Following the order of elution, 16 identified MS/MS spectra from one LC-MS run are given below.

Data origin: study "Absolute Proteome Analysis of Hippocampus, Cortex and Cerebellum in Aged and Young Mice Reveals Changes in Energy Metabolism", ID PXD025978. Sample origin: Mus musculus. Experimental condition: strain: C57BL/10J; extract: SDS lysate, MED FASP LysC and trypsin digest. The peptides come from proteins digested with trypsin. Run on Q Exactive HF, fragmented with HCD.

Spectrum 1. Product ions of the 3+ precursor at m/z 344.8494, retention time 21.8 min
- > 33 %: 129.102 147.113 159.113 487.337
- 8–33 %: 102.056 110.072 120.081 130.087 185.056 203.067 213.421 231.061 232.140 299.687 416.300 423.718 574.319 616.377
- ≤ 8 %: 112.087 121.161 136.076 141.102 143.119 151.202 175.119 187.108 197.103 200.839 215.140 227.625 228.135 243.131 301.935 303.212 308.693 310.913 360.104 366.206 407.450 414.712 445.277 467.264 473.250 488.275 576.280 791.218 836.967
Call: SVDDEALRK (0.99)
Molecular formula: C42H73N13O17 | Protein match: Myotubularin-related protein 9 (Mtmr9, Q9Z2D0)
Peaks accounted for: y1+ = 147.113, y2+ = 303.212, y3+ = 416.300, y4+ = 487.337, y5+ = 616.377, y5++ = 308.693, y6++ = 366.206, y7++ = 423.718, y8++ = 473.250, b2+ = 187.108, y1-H2O+ = 129.102, y1-NH3+ = 130.087, y5-H2O++ = 299.687, y7-H2O++ = 414.712, a2+ = 159.113, int(DD-CO) = 203.067, int(DD) = 231.061, int(DDE) = 360.104, immonium E = 102.056, immonium R-NH3 = 112.087

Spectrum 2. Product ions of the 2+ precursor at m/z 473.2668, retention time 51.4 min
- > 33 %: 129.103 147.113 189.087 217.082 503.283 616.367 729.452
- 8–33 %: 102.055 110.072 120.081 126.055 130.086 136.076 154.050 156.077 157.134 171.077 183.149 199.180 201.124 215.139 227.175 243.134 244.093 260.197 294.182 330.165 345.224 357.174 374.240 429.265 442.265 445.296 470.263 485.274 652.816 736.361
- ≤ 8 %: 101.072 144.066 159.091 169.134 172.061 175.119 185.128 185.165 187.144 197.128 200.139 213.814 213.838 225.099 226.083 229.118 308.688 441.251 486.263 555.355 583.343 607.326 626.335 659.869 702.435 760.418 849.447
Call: SEILENIK (0.99)
Molecular formula: C41H72N10O15 | Protein match: Early endosome antigen 1 (Eea1, Q8BL66)
Peaks accounted for: y1+ = 147.113, y2+ = 260.197, y3+ = 374.240, y4+ = 503.283, y5+ = 616.367, y5++ = 308.688, y6+ = 729.452, b2+ = 217.082, b3+ = 330.165, y1-H2O+ = 129.103, y1-NH3+ = 130.086, y4-H2O+ = 485.274, a2+ = 189.087, int(IL-CO) = 199.180, int(EI-CO) = 215.139, int(EN-H2O) = 226.083, int(IL) = 227.175, int(EI) = 243.134, int(EN) = 244.093, int(LEN) = 357.174, int(ILEN) = 470.263, immonium E = 102.055

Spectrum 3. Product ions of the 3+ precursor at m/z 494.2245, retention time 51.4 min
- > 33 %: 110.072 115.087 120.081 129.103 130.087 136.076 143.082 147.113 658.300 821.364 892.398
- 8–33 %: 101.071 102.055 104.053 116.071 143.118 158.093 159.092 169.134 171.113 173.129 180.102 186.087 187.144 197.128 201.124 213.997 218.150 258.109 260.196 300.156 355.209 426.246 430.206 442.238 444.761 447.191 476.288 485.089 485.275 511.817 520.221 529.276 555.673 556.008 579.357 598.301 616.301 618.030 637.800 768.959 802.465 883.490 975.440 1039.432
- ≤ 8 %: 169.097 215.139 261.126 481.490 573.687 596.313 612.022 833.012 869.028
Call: AAADLM[Oxidation]AYCEAHAK (0.99)
Molecular formula: C62H97N17O21S2 | Protein match: Guanine nucleotide-binding protein G(I)/G(S)/G(O) subunit gamma-2 (Gng2, P63213)
Peaks accounted for: y1+ = 147.113, y2+ = 218.150, y3+ = 355.209, y4+ = 426.246, y6+ = 658.300, y7+ = 821.364, y8+ = 892.398, y9+ = 1039.432, y9++ = 520.221, b2+ = 143.082, y1-H2O+ = 129.103, y1-NH3+ = 130.087, y2-NH3+ = 201.124, y9-CH4SO+ = 975.440, a2+ = 115.087, int(AAD) = 258.109, int(LM[Oxidation]) = 261.126, int(ADL) = 300.156, int(ADLM[Oxidation]) = 447.191, immonium E = 102.055, immonium M = 104.053, immonium H = 110.072, immonium Y = 136.076

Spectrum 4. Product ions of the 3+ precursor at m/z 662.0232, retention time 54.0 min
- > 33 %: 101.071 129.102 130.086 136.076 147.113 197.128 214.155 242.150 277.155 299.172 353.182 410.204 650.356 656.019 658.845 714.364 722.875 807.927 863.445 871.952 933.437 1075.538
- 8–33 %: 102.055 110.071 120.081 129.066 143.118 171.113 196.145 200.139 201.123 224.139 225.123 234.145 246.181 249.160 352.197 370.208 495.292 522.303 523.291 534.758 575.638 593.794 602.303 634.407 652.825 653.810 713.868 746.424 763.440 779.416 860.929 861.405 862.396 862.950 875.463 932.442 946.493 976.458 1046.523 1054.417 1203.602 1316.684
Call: QLQGIQIQEAETRDQVK (0.99)
Molecular formula: C83H142N26O30 | Protein match: Rab GTPase-binding effector protein 1 (Rabep1, O35551)
Peaks accounted for: y1+ = 147.113, y2+ = 246.181, y7+ = 875.463, y8+ = 946.493, y9+ = 1075.538, y10+ = 1203.602, y10++ = 602.303, y11+ = 1316.684, y11++ = 658.845, y12++ = 722.875, y13++ = 779.416, y14++ = 807.927, y15++ = 871.952, b2+ = 242.150, b3+ = 370.208, y1-H2O+ = 129.102, y1-NH3+ = 130.086, y10-NH3++ = 593.794, y12-H2O++ = 713.868, y12-NH3++ = 714.364, y15-H2O++ = 862.950, y15-NH3++ = 863.445, b2-H2O+ = 224.139, b2-NH3+ = 225.123, b3-H2O+ = 352.197, b3-NH3+ = 353.182, b4-NH3+ = 410.204, b5-H2O+ = 522.303, b5-NH3+ = 523.291, b6-H2O+ = 650.356, b7-H2O+ = 763.440, b15-H2O++ = 860.929, a1+ = 101.071, a2+ = 214.155, prec-H2O+++ = 656.019, int(GI-CO) = 143.118, int(GI) = 171.113, int(LQG) = 299.172, immonium E = 102.055

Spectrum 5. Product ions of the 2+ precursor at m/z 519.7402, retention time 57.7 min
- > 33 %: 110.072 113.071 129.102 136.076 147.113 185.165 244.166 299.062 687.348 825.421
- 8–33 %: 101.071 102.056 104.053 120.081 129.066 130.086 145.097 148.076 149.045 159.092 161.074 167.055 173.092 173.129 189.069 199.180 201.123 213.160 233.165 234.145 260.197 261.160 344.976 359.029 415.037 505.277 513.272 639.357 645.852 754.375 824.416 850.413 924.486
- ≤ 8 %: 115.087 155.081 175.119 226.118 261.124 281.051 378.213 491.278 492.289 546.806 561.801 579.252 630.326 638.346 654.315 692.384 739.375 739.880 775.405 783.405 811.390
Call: GMYGAEWPK (0.99)
Molecular formula: C48H67N11O13S | Protein match: Glycolipid transfer protein (Gltp, Q9JL62)
Peaks accounted for: y1+ = 147.113, y2+ = 244.166, y5+ = 630.326, y6+ = 687.348, y7+ = 850.413, b2+ = 189.069, y1-H2O+ = 129.102, y1-NH3+ = 130.086, a2+ = 161.074, immonium E = 102.056, immonium M = 104.053, immonium Y = 136.076, immonium W = 159.092

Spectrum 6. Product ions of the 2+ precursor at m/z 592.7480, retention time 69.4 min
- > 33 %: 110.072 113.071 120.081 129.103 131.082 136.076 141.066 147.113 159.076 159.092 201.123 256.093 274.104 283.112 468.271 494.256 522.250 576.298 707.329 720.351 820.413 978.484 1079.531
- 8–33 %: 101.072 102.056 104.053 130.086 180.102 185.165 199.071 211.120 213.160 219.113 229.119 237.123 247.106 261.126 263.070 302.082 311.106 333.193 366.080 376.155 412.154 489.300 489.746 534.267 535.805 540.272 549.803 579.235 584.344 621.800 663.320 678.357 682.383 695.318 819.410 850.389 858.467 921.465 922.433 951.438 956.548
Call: M[Oxidation]DCVWSNWK (0.90)
Molecular formula: C52H73N13O15S2 | Protein match: Reticulon (Rtn1, A3QM89)
Peaks accounted for: y1+ = 147.113, y2+ = 333.193, y4+ = 534.267, y5+ = 720.351, y6+ = 819.410, y7+ = 922.433, b2+ = 263.070, b3+ = 366.080, y1-H2O+ = 129.103, y1-NH3+ = 130.086, b2-CH4SO+ = 199.071, b3-CH4SO+ = 302.082, immonium M = 104.053, immonium W = 159.092
Looks chimeric with: GTDIM[Oxidation]YTGTLDCWRK (3+, m/z 592.61): b2+ = 159.076, b3+ = 274.104, y5+ = 707.329, y6+ = 820.413, y7+ = 921.465, y8+ = 978.484, y9+ = 1079.531

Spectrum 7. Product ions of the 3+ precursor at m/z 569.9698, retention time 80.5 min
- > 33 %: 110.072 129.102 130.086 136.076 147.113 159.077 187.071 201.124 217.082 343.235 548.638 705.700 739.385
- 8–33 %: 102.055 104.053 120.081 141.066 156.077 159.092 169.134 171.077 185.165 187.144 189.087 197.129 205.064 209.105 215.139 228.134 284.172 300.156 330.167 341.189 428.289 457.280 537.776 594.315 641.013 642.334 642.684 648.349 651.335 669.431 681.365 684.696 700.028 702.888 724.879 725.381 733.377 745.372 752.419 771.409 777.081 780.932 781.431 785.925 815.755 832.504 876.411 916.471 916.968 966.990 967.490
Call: M[Oxidation]GVGRLDMYVLNPVK (0.99)
Molecular formula: C75H126N20O21S2 | Protein match: Microtubule-associated protein 1A (Map1a, Q9QYR6)
Peaks accounted for: y1+ = 147.113, y3+ = 343.235, y4+ = 457.280, y6+ = 669.431, y7+ = 832.504, y12++ = 702.888, y13++ = 752.419, y14++ = 780.932, b2+ = 205.064, b7+ = 745.372, b8+ = 876.411, y1-H2O+ = 129.102, y1-NH3+ = 130.086, b2-CH4SO+ = 141.066, b7-CH4SO+ = 681.365, prec-CH4SO+++ = 548.638, immonium M = 104.053, immonium Y = 136.076, y14++ M+1 = 781.431

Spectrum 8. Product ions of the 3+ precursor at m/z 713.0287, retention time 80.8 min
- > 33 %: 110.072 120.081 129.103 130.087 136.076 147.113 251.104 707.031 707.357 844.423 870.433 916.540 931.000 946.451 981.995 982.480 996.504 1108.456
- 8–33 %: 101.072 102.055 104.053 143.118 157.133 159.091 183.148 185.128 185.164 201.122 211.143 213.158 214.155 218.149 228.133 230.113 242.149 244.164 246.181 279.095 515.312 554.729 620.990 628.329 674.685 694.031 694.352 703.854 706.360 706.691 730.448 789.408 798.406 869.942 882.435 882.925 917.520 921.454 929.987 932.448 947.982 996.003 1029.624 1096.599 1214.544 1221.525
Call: DYADRETQELWSRLQVK (0.99)
Molecular formula: C93H145N27O31 | Protein match: Fructosamine-3-kinase (Fn3k, Q9ER35)
Peaks accounted for: y1+ = 147.113, y2+ = 246.181, y4++ = 244.164, y6+ = 730.448, y7+ = 916.540, y8+ = 1029.624, y8++ = 515.312, y15++ = 929.987, y16+++ = 674.685, b2+ = 279.095, b9+ = 1108.456, b9++ = 554.729, b10+ = 1221.525, b14++ = 882.435, b15++ = 946.451, b16++ = 996.003, y1-H2O+ = 129.103, y1-NH3+ = 130.087, a2+ = 251.104, prec-H2O+++ = 707.031, prec-NH3+++ = 707.357, int(LQ-CO) = 214.155, int(QV) = 228.133, int(TQ) = 230.113, int(LQ) = 242.149, immonium Q = 101.072, immonium E = 102.055, immonium Y = 136.076, immonium W = 159.091, b16++ M+1 = 996.504

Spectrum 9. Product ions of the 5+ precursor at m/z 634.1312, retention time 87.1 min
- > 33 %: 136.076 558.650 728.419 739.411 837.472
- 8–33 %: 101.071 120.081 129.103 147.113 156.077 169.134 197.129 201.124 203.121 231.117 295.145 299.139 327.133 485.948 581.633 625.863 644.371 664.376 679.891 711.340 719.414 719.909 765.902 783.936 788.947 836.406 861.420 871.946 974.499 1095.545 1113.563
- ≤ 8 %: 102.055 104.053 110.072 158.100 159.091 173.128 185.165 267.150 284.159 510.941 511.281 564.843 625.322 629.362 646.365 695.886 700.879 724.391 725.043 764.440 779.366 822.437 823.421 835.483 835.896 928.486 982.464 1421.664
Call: TSLSSPPWQEVVLPDPVEETRHHAEVVK (0.90)
Molecular formula: C141H220N38O45 | Protein match: Large ribosomal subunit protein bL21m (Mrpl21, Q9D1N9)
Peaks accounted for: y1+ = 147.113, y3++ = 173.128, y13++ = 765.902, y13+++ = 510.941, y14++ = 823.421, y15++ = 871.946, y15+++ = 581.633, y16++ = 928.486, b26+++ = 974.499, y1-H2O+ = 129.103, y6-H2O+ = 664.376, b3-H2O+ = 284.159, immonium Q = 101.071, immonium E = 102.055, immonium H = 110.072, immonium W = 159.091

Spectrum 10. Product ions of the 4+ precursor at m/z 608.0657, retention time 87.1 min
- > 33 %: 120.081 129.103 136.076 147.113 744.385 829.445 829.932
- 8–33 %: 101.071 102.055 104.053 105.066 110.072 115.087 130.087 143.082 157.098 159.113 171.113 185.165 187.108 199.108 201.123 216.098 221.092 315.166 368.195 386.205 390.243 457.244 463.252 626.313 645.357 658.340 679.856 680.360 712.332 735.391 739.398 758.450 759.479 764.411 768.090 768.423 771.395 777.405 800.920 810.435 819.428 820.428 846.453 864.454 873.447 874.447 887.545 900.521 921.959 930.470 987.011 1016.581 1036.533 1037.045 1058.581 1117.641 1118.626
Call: AASQVLNSMWQYRDLRSLYK (0.90)
Molecular formula: C108H169N31O31S | Protein match: Catenin delta-2 (Ctnnd2, O35927)
Peaks accounted for: y1+ = 147.113, y6++ = 390.243, y11++ = 764.411, y12++ = 829.932, y13++ = 873.447, y14++ = 930.470, y15++ = 987.011, y15+++ = 658.340, y16++ = 1036.533, b2+ = 143.082, b5+ = 457.244, b8+ = 771.395, y1-H2O+ = 129.103, y1-NH3+ = 130.087, y13-H2O++ = 864.454, y14-NH3++ = 921.959, a2+ = 115.087, int(SQV) = 315.166, int(ASQV) = 386.205, immonium Q = 101.071, immonium M = 104.053, immonium Y = 136.076

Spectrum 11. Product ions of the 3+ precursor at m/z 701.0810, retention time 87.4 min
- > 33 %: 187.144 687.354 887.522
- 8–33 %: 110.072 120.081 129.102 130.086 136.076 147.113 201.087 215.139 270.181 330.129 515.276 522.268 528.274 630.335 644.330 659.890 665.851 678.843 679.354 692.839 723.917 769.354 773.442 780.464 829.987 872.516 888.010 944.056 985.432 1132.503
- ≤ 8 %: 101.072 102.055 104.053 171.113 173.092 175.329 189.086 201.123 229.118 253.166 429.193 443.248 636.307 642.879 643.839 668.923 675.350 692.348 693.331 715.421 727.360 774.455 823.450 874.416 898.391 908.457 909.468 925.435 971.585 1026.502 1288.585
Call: TLIDVLQPLIAEHQARRK (0.90)
Molecular formula: C93H161N29O26 | Protein match: Tryptophan--tRNA ligase, cytoplasmic (Wars1, P32921)
Peaks accounted for: y1+ = 147.113, y11++ = 659.890, y12++ = 723.917, y13++ = 780.464, y14++ = 829.987, y15++ = 887.522, y16++ = 944.056, b2+ = 215.139, b4+ = 443.248, y1-H2O+ = 129.102, y1-NH3+ = 130.086, a2+ = 187.144, immonium Q = 101.072, immonium E = 102.055, immonium H = 110.072
Looks chimeric with: LGVFSEMETNFK (2+, m/z 701.34): b2+ = 171.113, b3+ = 270.181, y6+ = 769.354, y8+ = 985.432, y9+ = 1132.503, y11+ = 1288.585

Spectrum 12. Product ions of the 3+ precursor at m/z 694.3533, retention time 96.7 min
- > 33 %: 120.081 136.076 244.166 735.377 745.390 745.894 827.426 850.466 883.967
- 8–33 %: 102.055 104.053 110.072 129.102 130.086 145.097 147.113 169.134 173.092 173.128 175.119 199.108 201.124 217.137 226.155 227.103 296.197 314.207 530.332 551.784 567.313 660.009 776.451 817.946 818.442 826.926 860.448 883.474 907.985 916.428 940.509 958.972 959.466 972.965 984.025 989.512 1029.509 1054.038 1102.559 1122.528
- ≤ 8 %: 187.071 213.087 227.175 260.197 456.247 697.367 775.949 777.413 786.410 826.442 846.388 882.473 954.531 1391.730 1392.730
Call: ADMETLQRIYGISFPDPK (0.90)
Molecular formula: C93H145N23O29S | Protein match: Threonine--tRNA ligase 1, cytoplasmic (Tars1, Q9D0R2)
Peaks accounted for: y1+ = 147.113, y2+ = 244.166, y4+ = 456.247, y8+ = 860.448, y14++ = 817.946, y15++ = 882.473, b2+ = 187.071, y1-H2O+ = 129.102, y1-NH3+ = 130.086, y2-H2O+ = 226.155, y7-NH3+ = 786.410, b17-H2O++ = 958.972, b17-NH3++ = 959.466, immonium E = 102.055, immonium M = 104.053, immonium F = 120.081, immonium Y = 136.076, y14++ M+1 = 818.442

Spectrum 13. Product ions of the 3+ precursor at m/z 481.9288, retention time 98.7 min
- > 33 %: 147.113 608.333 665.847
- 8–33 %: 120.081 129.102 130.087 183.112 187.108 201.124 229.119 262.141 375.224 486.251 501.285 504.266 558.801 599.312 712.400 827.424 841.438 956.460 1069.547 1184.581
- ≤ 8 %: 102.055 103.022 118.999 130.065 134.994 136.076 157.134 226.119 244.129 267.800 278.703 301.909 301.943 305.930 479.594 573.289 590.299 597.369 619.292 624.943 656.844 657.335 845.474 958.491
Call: LDVDRILDELDK (0.99)
Molecular formula: C62H106N16O23 | Protein match: RNA polymerase II-associated protein 3 (Rpap3, Q9D706)
Peaks accounted for: y1+ = 147.113, y2+ = 262.141, y3+ = 375.224, y4+ = 504.266, y5+ = 619.292, y8++ = 501.285, y9++ = 558.801, y10++ = 608.333, y11++ = 665.847, b2+ = 229.119, b5+ = 599.312, b6+ = 712.400, b9+ = 1069.547, y1-H2O+ = 129.102, y1-NH3+ = 130.087, y2-H2O+ = 244.129, y4-H2O+ = 486.251, y11-H2O++ = 656.844, y11-NH3++ = 657.335, a2+ = 201.124, immonium E = 102.055

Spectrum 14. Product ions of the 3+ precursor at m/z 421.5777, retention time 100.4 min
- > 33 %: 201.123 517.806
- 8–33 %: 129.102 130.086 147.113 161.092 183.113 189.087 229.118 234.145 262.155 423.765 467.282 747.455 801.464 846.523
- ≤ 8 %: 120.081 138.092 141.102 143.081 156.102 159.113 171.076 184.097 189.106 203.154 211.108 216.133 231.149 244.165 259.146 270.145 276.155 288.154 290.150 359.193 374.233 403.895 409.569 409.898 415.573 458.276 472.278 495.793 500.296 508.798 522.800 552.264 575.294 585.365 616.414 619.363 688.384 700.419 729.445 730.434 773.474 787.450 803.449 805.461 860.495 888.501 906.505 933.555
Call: DLTSVMRLLSK (0.99)
Molecular formula: C54H99N15O17S | Protein match: Spectrin beta chain, non-erythrocytic 1 (Sptbn1, Q62261)
Peaks accounted for: y1+ = 147.113, y2+ = 234.145, y5+ = 616.414, y6+ = 747.455, y6++ = 374.233, y7+ = 846.523, y7++ = 423.765, y8+ = 933.555, y8++ = 467.282, y9++ = 517.806, b2+ = 229.118, y1-H2O+ = 129.102, y1-NH3+ = 130.086, y2-H2O+ = 216.133, y6-H2O+ = 729.445, y6-NH3+ = 730.434, y8-H2O++ = 458.276, y9-H2O++ = 508.798, b2-H2O+ = 211.108, a2+ = 201.123, prec-H2O+++ = 415.573, int(TS-CO) = 161.092, int(TS-H2O) = 171.076, int(TS) = 189.087, int(TSV-H2O) = 270.145, int(TSV) = 288.154

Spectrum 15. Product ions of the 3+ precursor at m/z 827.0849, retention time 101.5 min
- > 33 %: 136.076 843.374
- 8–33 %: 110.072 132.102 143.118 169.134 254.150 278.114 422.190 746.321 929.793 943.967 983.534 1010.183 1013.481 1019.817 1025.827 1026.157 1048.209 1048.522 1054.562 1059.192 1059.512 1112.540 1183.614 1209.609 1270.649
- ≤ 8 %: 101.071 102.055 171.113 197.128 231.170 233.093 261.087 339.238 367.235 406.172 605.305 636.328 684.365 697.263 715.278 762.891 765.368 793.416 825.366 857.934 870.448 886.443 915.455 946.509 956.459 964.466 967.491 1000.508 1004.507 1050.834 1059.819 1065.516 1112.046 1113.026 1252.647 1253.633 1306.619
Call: GLEVERWLAESPVGLPPEEEDK (0.99)
Molecular formula: C110H171N27O38 | Protein match: Microtubule-associated protein 1A (Map1a, Q9QYR6)
Peaks accounted for: y6+ = 746.321, y7+ = 843.374, y7++ = 422.190, y8+ = 956.459, y9+ = 1013.481, y10+ = 1112.540, y11+ = 1209.609, y11++ = 605.305, b2+ = 171.113, b6+ = 684.365, b7+ = 870.448, b8+ = 983.534, b9+ = 1054.562, b10+ = 1183.614, b11+ = 1270.649, y7-H2O+ = 825.366, y17-H2O++ = 967.491, a2+ = 143.118, int(PV-CO) = 169.134, int(PV) = 197.128, int(PVG) = 254.150, int(PVGL) = 367.235, immonium E = 102.055

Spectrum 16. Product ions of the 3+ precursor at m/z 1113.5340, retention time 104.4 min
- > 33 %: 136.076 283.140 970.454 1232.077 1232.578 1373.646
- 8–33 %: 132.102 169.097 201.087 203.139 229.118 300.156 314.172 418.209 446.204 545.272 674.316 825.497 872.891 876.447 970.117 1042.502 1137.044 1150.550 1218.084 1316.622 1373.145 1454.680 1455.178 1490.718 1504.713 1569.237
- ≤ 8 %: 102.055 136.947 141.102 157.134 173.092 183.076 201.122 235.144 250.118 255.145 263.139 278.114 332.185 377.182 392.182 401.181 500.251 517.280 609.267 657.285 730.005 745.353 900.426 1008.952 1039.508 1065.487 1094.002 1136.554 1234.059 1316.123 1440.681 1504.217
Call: LGEEDEQGWCRGRLDSGQLGLYPANYVEAI (0.90)
Molecular formula: C145H220N40O49S | Protein match: Protein kinase C and casein kinase substrate in neurons protein 1 (Pacsin1, Q61644)
Peaks accounted for: y1+ = 132.102, y2+ = 203.139, y3+ = 332.185, y8+ = 876.447, y9+ = 1039.508, b3+ = 300.156, b15++ = 872.891, b18++ = 1008.952, b19++ = 1065.487, b20++ = 1094.002, b21++ = 1150.550, b22++ = 1232.077, b24++ = 1316.123, b25++ = 1373.145, b26++ = 1454.680, b27++ = 1504.217, y3-H2O+ = 314.172, int(PAN) = 283.140, int(NYV) = 377.182, int(YVE) = 392.182, int(YPAN) = 446.204, int(PANYV) = 545.272, int(PANYVE) = 674.316, immonium E = 102.055, immonium Y = 136.076, b22++ M+1 = 1232.578, b24++ M+1 = 1316.622, b25++ M+1 = 1373.646, b26++ M+1 = 1455.178, b27++ M+1 = 1504.713